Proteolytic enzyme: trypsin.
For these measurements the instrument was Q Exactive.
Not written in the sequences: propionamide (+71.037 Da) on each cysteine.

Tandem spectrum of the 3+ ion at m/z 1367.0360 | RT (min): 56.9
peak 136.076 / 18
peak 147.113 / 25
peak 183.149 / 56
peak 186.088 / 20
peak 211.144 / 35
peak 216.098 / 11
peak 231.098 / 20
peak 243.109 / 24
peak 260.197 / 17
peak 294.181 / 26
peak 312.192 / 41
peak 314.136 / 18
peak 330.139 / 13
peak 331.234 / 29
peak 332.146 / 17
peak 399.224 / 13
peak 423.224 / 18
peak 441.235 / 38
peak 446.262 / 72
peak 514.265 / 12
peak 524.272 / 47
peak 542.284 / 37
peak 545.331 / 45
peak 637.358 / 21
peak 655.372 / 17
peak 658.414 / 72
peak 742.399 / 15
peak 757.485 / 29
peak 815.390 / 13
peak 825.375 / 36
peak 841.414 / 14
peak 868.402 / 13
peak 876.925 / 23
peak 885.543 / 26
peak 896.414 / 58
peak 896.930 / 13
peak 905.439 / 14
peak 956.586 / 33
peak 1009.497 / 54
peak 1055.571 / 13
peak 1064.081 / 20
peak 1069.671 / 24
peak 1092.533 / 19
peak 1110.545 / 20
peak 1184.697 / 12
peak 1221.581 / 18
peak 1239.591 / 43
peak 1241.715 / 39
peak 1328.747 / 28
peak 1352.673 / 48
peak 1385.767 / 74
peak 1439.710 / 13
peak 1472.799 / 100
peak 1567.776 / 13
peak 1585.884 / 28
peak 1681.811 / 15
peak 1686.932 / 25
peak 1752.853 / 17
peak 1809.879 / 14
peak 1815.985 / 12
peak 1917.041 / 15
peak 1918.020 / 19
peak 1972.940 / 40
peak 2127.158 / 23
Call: ISEETHQALTELSQNAGYPITETLSGSGDLAQVLVDAIK
How sure: secure, 99%
PTMs: none | Calculated monoisotopic mass: 4098.0645 Da | Share of listed intensity explained: 91% | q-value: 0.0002 | Precursor neutral mass: 4098.086 Da
Identified fragments:
mz,ion
136.076,Y immonium
147.113,y1
183.149,int PI-CO
186.088,int NA
211.144,int PI
216.098,int SQ
231.098,int ET
243.109,int QN
260.197,y2
294.181,int PIT-H2O
312.192,int PIT
314.136,int TET-H2O
330.139,int SQN
331.234,y3
332.146,int TET
399.224,int LVDA
441.235,int PITE
446.262,y4
542.284,int PITET
545.331,y5
655.372,int PITETL
658.414,y6
757.485,y7
825.375,b7
841.414,b15++
876.925,b16++
885.543,y8
896.414,b8
896.930,b17-NH3++
905.439,b17++
956.586,y9
1009.497,b9
1055.571,y21-NH3++
1064.081,y21++
1069.671,y10
1092.533,b10-H2O
1110.545,b10
1184.697,y11
1221.581,b11-H2O
1239.591,b11
1241.715,y12
1328.747,y13
1352.673,b12
1385.767,y14
1439.710,b13
1472.799,y15
1567.776,b14
1585.884,y16
1681.811,b15
1686.932,y17
1752.853,b16
1809.879,b17
1815.985,y18
1917.041,y19
1972.940,b18
2127.158,y21